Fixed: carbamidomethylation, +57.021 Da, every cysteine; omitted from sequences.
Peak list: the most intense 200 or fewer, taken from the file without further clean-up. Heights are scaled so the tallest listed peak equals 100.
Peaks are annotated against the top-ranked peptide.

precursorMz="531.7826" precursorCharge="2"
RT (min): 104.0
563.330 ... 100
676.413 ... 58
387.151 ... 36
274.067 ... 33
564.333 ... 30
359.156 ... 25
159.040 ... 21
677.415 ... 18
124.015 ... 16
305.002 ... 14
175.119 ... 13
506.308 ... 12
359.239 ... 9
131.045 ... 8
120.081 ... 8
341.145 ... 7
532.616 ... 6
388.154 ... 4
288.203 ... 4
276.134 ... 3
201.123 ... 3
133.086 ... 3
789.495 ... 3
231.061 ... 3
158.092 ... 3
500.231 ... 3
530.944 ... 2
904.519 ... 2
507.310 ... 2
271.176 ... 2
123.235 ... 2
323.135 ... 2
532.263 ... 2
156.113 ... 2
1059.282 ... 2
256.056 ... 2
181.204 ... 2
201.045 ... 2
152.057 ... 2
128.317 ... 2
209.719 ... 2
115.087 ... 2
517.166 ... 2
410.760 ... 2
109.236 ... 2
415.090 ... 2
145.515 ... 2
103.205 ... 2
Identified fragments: 175.119 y1, 288.203 y2, 359.239 y3, 506.308 y4, 563.330 y5, 676.413 y6, 789.495 y7, 904.519 y8, 159.040 b1, 274.067 b2, 387.151 b3, 500.231 b4, 158.092 y1-17, 271.176 y2-17, 256.056 b2-18, 131.045 a1, 359.156 a3, 276.134 internal GFA, 120.081 immonium F, 388.154 b3 M+1, 507.310 y4 M+1, 564.333 y5 M+1, 677.415 y6 M+1
Possible sequences: {"(carb)-DDLLGFALR": "very high"}
Mods: carbamylation on the N-terminus; Molecular formula: C47H75N13O15; Mass error: +0.1 ppm; Intensity explained: 82%; Bond coverage: 8 of 8; From protein: Phosphoserine aminotransferase (PSAT1, Q9Y617)

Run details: Source organism: Homo sapiens. Sample details: method: Q Exactive. The sample was digested using trypsin. These are HCD spectra.